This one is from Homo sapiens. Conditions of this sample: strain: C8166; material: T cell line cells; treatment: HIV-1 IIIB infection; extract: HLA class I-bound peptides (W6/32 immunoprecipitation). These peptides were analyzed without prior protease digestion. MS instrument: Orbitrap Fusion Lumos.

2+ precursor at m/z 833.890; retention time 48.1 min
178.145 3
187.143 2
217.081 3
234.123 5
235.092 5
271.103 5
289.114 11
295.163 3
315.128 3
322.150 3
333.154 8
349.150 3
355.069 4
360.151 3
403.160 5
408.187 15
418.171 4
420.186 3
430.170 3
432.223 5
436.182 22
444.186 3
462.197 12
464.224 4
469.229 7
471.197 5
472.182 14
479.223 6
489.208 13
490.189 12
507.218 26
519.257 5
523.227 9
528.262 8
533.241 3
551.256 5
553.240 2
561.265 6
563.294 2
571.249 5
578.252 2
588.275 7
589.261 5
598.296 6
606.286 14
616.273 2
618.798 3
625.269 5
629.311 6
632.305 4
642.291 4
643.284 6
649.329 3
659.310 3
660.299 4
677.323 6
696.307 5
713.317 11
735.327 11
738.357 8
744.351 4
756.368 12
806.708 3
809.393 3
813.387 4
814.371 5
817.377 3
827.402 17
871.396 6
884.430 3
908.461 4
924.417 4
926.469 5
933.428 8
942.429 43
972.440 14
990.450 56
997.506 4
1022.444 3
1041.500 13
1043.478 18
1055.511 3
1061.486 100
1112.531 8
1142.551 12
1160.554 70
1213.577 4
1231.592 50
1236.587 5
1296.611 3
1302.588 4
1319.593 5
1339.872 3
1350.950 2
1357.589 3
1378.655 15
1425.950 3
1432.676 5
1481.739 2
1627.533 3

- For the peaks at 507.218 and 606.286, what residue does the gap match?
  Gap 99.068: valine (V), residue mass 99.068.

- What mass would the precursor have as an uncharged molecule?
  1665.765 Da [(m/z − 1.00728) × 2].

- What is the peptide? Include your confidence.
  1. SSNFAVAGTPHSYIDT (confident)

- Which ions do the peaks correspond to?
  1061.486,y10
1160.554,y11
990.450,y9
1231.592,y12
507.218,b5
436.182,b4
1043.478,y10-H2O
408.187,a4
1378.655,y13
606.286,b6
972.440,y9-H2O
489.208,b5-H2O
490.189,b5-NH3
1142.551,y11-H2O
289.114,b3
735.327,y6
333.154,internal-NFA
933.428,y8
588.275,b6-H2O
677.323,b7
598.296,internal-PHSYI
479.223,a5
814.371,y7-H2O
589.261,b6-NH3
271.103,b3-H2O
235.092,y2
432.223,internal-NFAV
1432.676,b14
1319.593,b13
1213.577,y12-H2O
660.299,b13 2+
418.171,b4-H2O
349.150,internal-SNF
420.186,internal-SNFA
649.329,a7
659.310,b7-H2O
217.081,y2-H2O
322.150,internal-PHS
817.377,b9-H2O